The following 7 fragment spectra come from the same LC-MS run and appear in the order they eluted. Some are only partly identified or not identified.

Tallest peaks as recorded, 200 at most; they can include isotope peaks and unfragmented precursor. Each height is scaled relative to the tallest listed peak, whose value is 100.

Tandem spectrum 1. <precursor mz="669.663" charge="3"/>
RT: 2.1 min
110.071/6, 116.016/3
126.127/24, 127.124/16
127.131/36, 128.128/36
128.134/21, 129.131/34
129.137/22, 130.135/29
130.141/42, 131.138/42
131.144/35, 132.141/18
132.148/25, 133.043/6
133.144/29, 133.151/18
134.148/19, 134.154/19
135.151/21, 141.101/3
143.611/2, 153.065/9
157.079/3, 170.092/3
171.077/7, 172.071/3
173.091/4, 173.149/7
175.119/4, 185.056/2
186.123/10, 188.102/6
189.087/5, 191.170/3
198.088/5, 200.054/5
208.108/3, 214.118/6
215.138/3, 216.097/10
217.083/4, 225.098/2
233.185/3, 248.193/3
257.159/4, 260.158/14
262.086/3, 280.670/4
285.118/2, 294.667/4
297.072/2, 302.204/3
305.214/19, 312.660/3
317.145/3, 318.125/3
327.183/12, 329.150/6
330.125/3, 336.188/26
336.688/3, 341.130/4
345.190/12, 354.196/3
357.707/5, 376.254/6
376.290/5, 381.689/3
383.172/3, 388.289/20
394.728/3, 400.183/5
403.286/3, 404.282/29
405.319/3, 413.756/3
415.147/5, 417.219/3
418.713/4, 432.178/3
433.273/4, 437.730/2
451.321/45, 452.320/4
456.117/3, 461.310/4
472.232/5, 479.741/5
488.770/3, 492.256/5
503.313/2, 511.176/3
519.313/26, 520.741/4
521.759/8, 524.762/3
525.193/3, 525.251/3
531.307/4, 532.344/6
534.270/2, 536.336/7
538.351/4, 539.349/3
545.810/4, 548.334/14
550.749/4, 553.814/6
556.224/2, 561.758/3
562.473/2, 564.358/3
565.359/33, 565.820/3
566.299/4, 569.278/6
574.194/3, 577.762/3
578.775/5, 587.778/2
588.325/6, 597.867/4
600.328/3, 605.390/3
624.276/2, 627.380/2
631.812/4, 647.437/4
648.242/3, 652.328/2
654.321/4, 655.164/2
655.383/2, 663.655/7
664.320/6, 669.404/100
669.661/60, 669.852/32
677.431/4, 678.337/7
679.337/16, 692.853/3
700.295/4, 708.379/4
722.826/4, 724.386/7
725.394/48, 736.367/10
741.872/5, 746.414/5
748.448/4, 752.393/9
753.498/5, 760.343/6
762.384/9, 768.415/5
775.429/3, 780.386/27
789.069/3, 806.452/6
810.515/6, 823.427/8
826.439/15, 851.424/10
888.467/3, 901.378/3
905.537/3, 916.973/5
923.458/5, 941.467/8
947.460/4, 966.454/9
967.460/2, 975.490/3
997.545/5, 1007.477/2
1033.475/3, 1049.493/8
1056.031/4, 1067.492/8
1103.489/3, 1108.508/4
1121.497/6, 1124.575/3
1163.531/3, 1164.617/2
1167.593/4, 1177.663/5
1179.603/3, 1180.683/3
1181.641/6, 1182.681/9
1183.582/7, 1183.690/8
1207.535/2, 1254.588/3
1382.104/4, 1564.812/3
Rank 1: [TMTpro]-VDC[Carbamidomethyl]TAN[Deamidated]TNTC[Carbamidomethyl]NK[TMTpro] (confidence 0.85); or [TMTpro]-VDC[Carbamidomethyl]TANTN[Deamidated]TC[Carbamidomethyl]NK[TMTpro] (confidence 0.10)
Too few site-determining ions to place the modification firmly.
Marked peaks, taking the likeliest candidate: {"126.127": "reporter", "127.124": "reporter", "127.131": "reporter", "128.128": "reporter", "128.134": "reporter", "129.131": "reporter", "129.137": "reporter", "130.135": "reporter", "130.141": "reporter", "131.138": "reporter", "131.144": "reporter", "132.141": "reporter", "132.148": "reporter", "133.043": "immonium C(cam)", "133.144": "reporter", "133.151": "reporter", "134.148": "reporter", "134.154": "reporter", "135.151": "reporter", "305.214": "intact tag", "317.145": "int TNT", "376.290": "a1", "404.282": "b1", "451.321": "y1", "452.320": "y1 iso1", "519.313": "b2", "548.334": "y2-NH3", "565.359": "y2", "578.775": "y7^2", "663.655": "precursor-H2O^3", "669.661": "precursor^3", "679.337": "b3", "708.379": "y3-NH3", "725.394": "y3", "752.393": "a4", "762.384": "b4-H2O", "780.386": "b4", "823.427": "a5", "826.439": "y4", "851.424": "b5", "923.458": "y5-NH3", "966.454": "b6", "967.460": "b6 iso1", "1049.493": "b7-H2O", "1067.492": "b7", "1163.531": "b8-H2O"}

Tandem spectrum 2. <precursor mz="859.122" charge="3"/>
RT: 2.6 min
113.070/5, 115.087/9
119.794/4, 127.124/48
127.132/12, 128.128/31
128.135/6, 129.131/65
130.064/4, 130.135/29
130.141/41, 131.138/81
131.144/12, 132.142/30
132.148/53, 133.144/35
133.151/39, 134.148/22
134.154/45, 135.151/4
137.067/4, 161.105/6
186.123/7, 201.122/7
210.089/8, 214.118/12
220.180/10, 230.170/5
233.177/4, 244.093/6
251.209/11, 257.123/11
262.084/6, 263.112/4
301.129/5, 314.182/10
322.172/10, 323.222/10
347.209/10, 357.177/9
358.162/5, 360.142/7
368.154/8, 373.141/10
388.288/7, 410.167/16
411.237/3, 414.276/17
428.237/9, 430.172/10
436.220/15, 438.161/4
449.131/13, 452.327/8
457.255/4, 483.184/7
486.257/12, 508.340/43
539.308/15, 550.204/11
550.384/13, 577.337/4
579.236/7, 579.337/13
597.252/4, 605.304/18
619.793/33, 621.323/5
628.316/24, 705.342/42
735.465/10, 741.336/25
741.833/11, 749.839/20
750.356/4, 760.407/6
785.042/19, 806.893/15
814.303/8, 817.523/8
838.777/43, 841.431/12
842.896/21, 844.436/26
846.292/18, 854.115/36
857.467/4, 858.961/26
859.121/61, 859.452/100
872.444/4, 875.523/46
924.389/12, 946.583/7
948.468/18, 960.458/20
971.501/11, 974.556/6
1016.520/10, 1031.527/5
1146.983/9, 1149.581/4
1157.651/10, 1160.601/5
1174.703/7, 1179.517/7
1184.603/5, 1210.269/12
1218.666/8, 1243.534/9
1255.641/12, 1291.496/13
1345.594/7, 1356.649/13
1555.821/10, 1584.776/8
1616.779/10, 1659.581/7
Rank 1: unassigned

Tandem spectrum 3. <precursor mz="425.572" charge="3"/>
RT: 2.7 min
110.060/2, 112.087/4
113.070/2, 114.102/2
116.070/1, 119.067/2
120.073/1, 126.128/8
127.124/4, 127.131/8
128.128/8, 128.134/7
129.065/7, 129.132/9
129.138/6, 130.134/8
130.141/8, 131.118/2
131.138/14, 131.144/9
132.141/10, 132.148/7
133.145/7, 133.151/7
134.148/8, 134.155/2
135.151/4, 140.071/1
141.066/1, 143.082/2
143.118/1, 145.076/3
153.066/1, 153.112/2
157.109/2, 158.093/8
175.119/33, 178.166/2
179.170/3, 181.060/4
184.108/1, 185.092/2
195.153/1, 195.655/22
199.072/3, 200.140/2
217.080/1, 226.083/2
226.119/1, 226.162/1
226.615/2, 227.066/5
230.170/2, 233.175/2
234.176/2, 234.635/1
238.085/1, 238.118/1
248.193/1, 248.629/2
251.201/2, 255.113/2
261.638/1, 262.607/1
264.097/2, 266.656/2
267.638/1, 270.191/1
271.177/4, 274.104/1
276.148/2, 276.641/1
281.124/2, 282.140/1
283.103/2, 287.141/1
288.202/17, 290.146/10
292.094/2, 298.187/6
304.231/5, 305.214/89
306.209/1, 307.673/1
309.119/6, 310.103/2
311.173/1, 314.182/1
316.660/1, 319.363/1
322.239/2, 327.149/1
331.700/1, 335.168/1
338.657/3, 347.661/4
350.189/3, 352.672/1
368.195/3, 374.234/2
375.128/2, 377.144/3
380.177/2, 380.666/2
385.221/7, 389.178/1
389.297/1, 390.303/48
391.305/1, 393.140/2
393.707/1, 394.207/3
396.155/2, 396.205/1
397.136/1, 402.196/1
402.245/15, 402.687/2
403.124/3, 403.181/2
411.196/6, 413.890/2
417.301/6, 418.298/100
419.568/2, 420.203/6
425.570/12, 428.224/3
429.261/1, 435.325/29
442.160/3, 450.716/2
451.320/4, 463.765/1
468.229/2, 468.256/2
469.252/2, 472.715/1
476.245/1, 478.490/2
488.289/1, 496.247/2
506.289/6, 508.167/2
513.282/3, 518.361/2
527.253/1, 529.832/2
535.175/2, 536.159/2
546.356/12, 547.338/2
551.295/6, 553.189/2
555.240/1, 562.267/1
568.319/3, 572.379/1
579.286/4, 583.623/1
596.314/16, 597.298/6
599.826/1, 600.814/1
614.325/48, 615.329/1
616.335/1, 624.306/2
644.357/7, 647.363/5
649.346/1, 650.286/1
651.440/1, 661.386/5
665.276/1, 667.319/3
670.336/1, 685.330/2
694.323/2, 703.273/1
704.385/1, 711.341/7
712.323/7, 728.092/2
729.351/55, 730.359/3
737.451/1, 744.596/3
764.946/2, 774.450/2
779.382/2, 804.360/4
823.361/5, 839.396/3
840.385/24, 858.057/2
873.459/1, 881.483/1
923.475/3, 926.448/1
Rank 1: [TMTpro]-LQDET[Dehydrated]NLR (confidence 0.60); or [TMTpro]-LQDE[Dehydrated]TNLR (confidence 0.25)
Too few site-determining ions to place the modification firmly.
Marked peaks, taking the likeliest candidate: {"112.087": "immonium R-NH3", "126.128": "reporter", "127.124": "reporter", "127.131": "reporter", "128.128": "reporter", "128.134": "reporter", "129.132": "reporter", "129.138": "reporter", "130.134": "reporter", "130.141": "reporter", "131.138": "reporter", "131.144": "reporter", "132.141": "reporter", "132.148": "reporter", "133.145": "reporter", "133.151": "reporter", "134.148": "reporter", "134.155": "reporter", "135.151": "reporter", "157.109": "y1-H2O", "158.093": "y1-NH3", "175.119": "y1", "234.635": "y4-NH3^2", "270.191": "y2-H2O", "271.177": "y2-NH3", "288.202": "y2", "305.214": "intact tag", "311.173": "int T[Dehydrated]NL", "385.221": "y3-NH3", "390.303": "a1", "391.305": "a1 iso1", "402.245": "y3", "418.298": "b1", "419.568": "precursor-H2O^3", "420.203": "y7-H2O^2", "425.570": "precursor^3", "468.256": "y4-NH3", "518.361": "a2", "546.356": "b2", "596.314": "y5-H2O", "597.298": "y5-NH3", "614.325": "y5", "615.329": "y5 iso1", "616.335": "y5 iso2", "644.357": "b3-NH3", "661.386": "b3", "711.341": "y6-H2O", "712.323": "y6-NH3", "729.351": "y6", "730.359": "y6 iso1", "839.396": "y7-H2O", "840.385": "y7-NH3", "873.459": "b5"}

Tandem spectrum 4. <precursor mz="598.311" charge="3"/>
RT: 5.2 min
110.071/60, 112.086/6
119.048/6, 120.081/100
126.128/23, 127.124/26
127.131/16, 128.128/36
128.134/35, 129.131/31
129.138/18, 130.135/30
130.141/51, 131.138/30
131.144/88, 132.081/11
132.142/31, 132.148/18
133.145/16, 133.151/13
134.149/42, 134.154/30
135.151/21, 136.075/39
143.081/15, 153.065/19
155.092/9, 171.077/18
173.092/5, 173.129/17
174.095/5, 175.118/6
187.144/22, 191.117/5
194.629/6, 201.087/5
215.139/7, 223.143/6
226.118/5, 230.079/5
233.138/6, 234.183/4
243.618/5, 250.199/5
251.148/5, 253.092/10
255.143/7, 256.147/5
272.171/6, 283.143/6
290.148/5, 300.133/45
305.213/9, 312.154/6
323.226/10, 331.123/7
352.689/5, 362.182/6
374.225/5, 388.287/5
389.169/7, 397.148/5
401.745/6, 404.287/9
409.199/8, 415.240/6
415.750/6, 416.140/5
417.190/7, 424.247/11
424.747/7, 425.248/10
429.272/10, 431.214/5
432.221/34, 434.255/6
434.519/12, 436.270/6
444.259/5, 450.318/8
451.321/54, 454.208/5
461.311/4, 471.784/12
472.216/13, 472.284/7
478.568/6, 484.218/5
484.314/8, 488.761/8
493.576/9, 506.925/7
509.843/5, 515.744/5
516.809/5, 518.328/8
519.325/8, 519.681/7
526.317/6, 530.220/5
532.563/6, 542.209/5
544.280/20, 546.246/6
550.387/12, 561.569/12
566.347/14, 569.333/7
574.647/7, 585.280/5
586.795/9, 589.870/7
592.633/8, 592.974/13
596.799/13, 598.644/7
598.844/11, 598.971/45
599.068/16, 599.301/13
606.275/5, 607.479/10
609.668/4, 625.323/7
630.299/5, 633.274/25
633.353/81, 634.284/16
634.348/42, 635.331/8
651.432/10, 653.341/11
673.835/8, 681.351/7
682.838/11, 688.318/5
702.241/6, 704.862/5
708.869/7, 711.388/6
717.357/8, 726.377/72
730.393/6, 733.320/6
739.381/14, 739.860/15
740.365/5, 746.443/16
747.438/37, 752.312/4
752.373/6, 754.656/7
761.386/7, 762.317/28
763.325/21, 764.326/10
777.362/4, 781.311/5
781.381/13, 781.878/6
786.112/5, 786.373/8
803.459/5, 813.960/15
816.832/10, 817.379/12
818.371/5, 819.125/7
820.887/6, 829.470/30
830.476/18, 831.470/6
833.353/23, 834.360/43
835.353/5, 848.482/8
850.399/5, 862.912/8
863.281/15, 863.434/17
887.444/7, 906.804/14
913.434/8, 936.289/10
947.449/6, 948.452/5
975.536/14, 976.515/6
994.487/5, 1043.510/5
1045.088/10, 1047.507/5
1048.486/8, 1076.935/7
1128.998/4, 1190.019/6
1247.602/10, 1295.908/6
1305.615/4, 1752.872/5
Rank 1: [TMTpro]-VNDLTIAESNC[Carbamidomethyl]PR (confidence 0.99)
Marked peaks: {"112.086": "immonium R-NH3", "126.128": "reporter", "127.124": "reporter", "127.131": "reporter", "128.128": "reporter", "128.134": "reporter", "129.131": "reporter", "129.138": "reporter", "130.135": "reporter", "130.141": "reporter", "131.138": "reporter", "131.144": "reporter", "132.142": "reporter", "132.148": "reporter", "133.145": "reporter", "133.151": "reporter", "134.149": "reporter", "134.154": "reporter", "135.151": "reporter", "175.118": "y1", "255.143": "y2-NH3", "272.171": "y2", "305.213": "intact tag", "404.287": "b1", "417.190": "y7^2", "515.744": "y9-NH3^2", "518.328": "b2", "546.246": "y4", "592.633": "precursor-NH3^3", "633.274": "y5", "633.353": "b3", "746.443": "b4", "762.317": "y6", "763.325": "y6 iso1", "764.326": "y6 iso2", "829.470": "b5-H2O", "830.476": "b5-H2O iso1", "833.353": "y7", "1047.507": "y9"}

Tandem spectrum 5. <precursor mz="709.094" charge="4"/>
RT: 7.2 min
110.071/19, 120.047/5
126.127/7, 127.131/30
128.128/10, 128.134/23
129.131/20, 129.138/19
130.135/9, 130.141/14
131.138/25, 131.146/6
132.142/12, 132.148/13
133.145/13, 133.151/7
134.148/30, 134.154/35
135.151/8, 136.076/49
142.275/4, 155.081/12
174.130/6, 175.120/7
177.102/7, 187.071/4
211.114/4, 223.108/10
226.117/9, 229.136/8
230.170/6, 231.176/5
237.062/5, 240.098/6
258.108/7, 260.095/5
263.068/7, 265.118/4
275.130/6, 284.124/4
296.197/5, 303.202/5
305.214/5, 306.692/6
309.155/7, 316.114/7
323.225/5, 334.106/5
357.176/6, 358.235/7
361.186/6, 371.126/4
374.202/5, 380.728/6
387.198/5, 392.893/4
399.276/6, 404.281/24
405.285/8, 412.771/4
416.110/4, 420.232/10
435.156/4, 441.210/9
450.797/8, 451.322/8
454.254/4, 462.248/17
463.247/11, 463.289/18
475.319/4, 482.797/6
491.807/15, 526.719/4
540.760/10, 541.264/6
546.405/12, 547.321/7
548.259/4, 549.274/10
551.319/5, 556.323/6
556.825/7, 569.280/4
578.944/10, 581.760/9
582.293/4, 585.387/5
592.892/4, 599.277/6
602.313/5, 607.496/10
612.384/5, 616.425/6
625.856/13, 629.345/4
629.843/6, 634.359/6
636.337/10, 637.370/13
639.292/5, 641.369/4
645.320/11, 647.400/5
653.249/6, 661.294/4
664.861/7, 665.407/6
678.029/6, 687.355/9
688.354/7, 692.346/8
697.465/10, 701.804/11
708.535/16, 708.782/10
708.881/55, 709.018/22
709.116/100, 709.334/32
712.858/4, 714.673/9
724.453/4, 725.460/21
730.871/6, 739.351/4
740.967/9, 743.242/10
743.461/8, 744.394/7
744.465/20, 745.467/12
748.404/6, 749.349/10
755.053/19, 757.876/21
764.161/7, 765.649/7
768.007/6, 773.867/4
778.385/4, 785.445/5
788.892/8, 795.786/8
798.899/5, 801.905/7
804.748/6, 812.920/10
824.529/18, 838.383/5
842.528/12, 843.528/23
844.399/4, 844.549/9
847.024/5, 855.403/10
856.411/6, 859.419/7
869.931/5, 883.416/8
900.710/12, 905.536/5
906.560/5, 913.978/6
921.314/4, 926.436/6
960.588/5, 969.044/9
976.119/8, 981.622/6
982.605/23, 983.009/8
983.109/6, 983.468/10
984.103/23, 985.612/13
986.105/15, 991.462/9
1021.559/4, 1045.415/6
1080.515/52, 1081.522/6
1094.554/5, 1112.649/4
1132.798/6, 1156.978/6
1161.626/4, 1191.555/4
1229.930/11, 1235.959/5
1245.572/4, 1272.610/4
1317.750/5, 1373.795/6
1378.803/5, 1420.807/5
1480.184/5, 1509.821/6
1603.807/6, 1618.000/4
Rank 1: [TMTpro]-VAHIVTGEM[Oxidation]DSYEPGAYTEGVMR picked at isotope +1 (confidence 0.99)
Marked peaks: {"110.071": "immonium H", "126.127": "reporter", "127.131": "reporter", "128.128": "reporter", "128.134": "reporter", "129.131": "reporter", "129.138": "reporter", "130.135": "reporter", "130.141": "reporter", "131.138": "reporter", "131.146": "reporter", "132.142": "reporter", "132.148": "reporter", "133.145": "reporter", "133.151": "reporter", "134.148": "reporter", "134.154": "reporter", "135.151": "reporter", "136.076": "immonium Y", "175.120": "y1", "226.117": "int PGA", "284.124": "int EPG", "305.214": "intact tag", "306.692": "b3^2", "334.106": "int GEM[Oxidation]", "404.281": "b1", "405.285": "b1 iso1", "412.771": "b5^2", "435.156": "int TGEM[Oxidation]", "462.248": "y4", "463.247": "y4 iso1", "463.289": "b6^2", "475.319": "b2", "482.797": "b7-H2O^2", "491.807": "b7^2", "540.760": "y10^2", "541.264": "y10^2 iso1", "547.321": "b8-H2O^2", "556.323": "b8^2", "556.825": "b8^2 iso1", "612.384": "b3", "629.843": "b9^2", "687.355": "b10^2", "692.346": "y6", "697.465": "a4", "725.460": "b4", "730.871": "b11^2", "824.529": "b5", "838.383": "y7-NH3", "855.403": "y7", "856.411": "y7 iso1", "926.436": "y8", "982.605": "b7", "983.468": "y9", "1080.515": "y10", "1081.522": "y10 iso1", "1191.555": "y11-H2O"}

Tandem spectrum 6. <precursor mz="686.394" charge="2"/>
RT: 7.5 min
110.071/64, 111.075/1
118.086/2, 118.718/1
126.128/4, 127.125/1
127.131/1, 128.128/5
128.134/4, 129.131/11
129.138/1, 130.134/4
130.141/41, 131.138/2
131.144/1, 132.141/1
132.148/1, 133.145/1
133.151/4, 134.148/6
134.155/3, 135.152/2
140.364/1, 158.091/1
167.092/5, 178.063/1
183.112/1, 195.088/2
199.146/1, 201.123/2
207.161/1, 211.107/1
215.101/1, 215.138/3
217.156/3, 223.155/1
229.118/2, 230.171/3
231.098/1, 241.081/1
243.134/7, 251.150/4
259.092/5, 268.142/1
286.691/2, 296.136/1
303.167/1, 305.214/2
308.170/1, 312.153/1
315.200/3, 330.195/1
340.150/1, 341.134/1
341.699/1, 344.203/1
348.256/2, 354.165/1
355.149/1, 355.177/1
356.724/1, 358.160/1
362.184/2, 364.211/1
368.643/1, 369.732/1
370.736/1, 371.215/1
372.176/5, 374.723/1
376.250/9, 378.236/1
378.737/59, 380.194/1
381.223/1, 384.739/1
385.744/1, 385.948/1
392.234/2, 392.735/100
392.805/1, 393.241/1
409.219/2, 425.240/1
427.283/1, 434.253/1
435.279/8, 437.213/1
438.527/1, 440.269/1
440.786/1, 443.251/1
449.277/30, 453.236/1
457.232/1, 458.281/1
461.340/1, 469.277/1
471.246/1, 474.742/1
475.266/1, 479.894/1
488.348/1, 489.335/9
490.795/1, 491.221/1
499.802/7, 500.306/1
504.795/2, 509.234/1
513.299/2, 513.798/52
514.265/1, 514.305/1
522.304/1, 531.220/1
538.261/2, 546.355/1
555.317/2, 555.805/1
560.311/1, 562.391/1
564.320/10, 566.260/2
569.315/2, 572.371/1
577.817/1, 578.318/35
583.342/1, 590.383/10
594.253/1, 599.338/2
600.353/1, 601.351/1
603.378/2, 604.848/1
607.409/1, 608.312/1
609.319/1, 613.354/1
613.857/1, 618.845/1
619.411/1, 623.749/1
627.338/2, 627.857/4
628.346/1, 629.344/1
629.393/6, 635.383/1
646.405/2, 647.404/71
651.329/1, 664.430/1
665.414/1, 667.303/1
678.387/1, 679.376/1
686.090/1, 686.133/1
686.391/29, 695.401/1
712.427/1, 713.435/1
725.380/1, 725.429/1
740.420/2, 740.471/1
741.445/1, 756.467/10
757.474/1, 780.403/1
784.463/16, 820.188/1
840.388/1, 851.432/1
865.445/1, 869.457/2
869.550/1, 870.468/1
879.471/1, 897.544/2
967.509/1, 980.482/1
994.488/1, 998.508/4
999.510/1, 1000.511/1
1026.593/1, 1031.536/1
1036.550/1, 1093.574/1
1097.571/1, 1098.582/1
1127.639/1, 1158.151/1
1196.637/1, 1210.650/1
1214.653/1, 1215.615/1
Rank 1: [TMTpro]-ALTGHLEEVV (confidence 0.99)
Marked peaks: {"110.071": "immonium H", "111.075": "immonium H iso1", "118.086": "y1", "126.128": "reporter", "127.125": "reporter", "127.131": "reporter", "128.128": "reporter", "128.134": "reporter", "129.131": "reporter", "129.138": "reporter", "130.134": "reporter", "130.141": "reporter", "131.138": "reporter", "131.144": "reporter", "132.141": "reporter", "132.148": "reporter", "133.145": "reporter", "133.151": "reporter", "134.148": "reporter", "134.155": "reporter", "135.152": "reporter", "167.092": "int GH-CO", "195.088": "int GH", "199.146": "y2-H2O", "201.123": "int EV-CO", "211.107": "int EV-H2O", "215.138": "int LT", "217.156": "y2", "223.155": "int HL-CO", "229.118": "int EV", "231.098": "int EE-CO", "241.081": "int EE-H2O", "243.134": "int LE", "251.150": "int HL", "259.092": "int EE", "296.136": "int TGH", "305.214": "intact tag", "308.170": "int GHL", "340.150": "int EEV-H2O", "348.256": "a1", "354.165": "int LEE-H2O", "358.160": "int EEV", "362.184": "int HLE-H2O", "372.176": "int LEE", "376.250": "b1", "380.194": "int HLE", "392.735": "b5^2", "409.219": "int LTGH", "437.213": "int GHLE", "440.269": "b6-H2O^2", "449.277": "b6^2", "457.232": "y4-H2O", "461.340": "a2", "471.246": "int LEEV", "489.335": "b2", "504.795": "b7-H2O^2", "509.234": "int HLEE", "513.798": "b7^2", "562.391": "a3", "569.315": "b8-H2O^2", "572.371": "b3-H2O", "578.318": "b8^2", "590.383": "b3", "618.845": "b9-H2O^2", "619.411": "a4", "627.857": "b9^2", "629.393": "b4-H2O", "647.404": "b4", "686.391": "precursor^2", "725.380": "y6", "756.467": "a5", "757.474": "a5 iso1", "784.463": "b5", "865.445": "y8-H2O", "869.550": "a6", "897.544": "b6", "1026.593": "b7"}

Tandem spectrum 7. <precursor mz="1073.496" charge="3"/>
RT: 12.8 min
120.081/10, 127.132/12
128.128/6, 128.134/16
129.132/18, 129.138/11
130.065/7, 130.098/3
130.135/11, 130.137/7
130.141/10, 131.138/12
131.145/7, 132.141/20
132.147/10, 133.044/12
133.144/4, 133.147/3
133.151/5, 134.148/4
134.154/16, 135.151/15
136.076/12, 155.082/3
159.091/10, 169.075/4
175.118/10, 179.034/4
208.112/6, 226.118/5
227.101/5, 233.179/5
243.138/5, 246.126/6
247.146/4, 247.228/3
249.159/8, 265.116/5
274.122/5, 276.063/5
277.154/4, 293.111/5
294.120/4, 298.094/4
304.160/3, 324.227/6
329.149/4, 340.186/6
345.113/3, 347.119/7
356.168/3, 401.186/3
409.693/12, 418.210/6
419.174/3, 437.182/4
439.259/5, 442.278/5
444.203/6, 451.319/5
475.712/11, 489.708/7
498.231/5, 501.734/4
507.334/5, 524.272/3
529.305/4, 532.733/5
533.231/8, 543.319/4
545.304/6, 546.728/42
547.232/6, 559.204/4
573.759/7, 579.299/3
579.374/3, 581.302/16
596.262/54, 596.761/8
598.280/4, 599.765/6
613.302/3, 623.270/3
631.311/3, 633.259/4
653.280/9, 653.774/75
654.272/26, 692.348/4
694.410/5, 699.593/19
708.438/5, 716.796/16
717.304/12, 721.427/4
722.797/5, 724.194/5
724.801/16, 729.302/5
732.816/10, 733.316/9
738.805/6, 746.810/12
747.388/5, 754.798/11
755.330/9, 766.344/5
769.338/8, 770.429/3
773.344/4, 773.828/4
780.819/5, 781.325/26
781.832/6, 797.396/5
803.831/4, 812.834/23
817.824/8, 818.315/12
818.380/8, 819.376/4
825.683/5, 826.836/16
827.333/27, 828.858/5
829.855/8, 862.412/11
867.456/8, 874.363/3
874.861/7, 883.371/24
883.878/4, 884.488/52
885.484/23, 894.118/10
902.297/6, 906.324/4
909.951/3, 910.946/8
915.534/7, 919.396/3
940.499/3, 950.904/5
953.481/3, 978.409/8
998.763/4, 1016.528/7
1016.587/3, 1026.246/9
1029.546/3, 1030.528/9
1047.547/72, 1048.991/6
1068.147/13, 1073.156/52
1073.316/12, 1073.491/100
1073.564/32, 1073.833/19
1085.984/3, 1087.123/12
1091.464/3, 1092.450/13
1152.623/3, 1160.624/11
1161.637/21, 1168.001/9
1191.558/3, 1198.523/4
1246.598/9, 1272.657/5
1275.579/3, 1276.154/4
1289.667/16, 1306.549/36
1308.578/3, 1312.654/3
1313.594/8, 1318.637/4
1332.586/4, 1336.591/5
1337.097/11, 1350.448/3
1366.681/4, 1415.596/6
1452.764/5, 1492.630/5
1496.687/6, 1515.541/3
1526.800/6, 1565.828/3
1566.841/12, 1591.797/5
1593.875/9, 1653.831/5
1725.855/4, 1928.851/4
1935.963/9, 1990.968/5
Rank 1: [TMTpro]-THC[Carbamidomethyl]DC[Carbamidomethyl]NVDWC[Carbamidomethyl]LYEIYPELQIER picked at isotope +1 (confidence 0.98)
Marked peaks: {"127.132": "reporter", "128.128": "reporter", "128.134": "reporter", "129.132": "reporter", "129.138": "reporter", "130.135": "reporter", "130.137": "reporter", "130.141": "reporter", "131.138": "reporter", "131.145": "reporter", "132.141": "reporter", "132.147": "reporter", "133.044": "immonium C(cam)", "133.144": "reporter", "133.147": "reporter", "133.151": "reporter", "134.148": "reporter", "134.154": "reporter", "135.151": "reporter", "136.076": "immonium Y", "159.091": "immonium W", "175.118": "y1", "227.101": "int PE", "246.126": "int C[Carbamidomethyl]L-CO", "249.159": "int LY-CO", "265.116": "int YE-CO", "274.122": "int C[Carbamidomethyl]L", "276.063": "int C[Carbamidomethyl]D", "277.154": "int LY", "293.111": "int YE", "298.094": "int HC[Carbamidomethyl]", "304.160": "y2", "340.186": "int PEL", "347.119": "int WC[Carbamidomethyl]", "409.693": "b4^2", "437.182": "int C[Carbamidomethyl]LY", "489.708": "b5^2", "524.272": "y8^2", "543.319": "b2", "545.304": "y4", "546.728": "b6^2", "547.232": "b6^2 iso1", "596.262": "b7^2", "596.761": "b7^2 iso1", "653.774": "b8^2", "654.272": "b8^2 iso1", "746.810": "b9^2", "817.824": "b10-H2O^2", "818.315": "b10-NH3^2", "818.380": "b4", "819.376": "b4 iso1", "826.836": "b10^2", "827.333": "b10^2 iso1", "867.456": "y7-NH3", "874.363": "b11-H2O^2", "874.861": "b11-NH3^2", "883.371": "b11^2", "883.878": "b11^2 iso1", "884.488": "y7", "885.484": "y7 iso1", "978.409": "b5", "1029.546": "y8-H2O", "1030.528": "y8-NH3", "1047.547": "y8", "1073.156": "precursor^3", "1073.491": "precursor^3 iso1", "1073.833": "precursor^3 iso2", "1085.984": "b14^2", "1092.450": "b6", "1160.624": "y9", "1191.558": "y18-H2O^2", "1272.657": "y10-NH3", "1289.667": "y10", "1306.549": "b8", "1337.097": "b18^2", "1452.764": "y11", "1492.630": "b9", "1565.828": "y12", "1566.841": "y12 iso1", "1725.855": "y13"}

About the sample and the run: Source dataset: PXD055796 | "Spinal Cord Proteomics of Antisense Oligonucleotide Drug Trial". The sample under study is from Homo sapiens. Sample conditions: run type: fraction series; material: spinal cord tissue; extract: high-pH reversed-phase peptide fraction; fraction: 60. Protein digestion was performed with trypsin. MS/MS on Orbitrap Astral, fragmentation by HCD.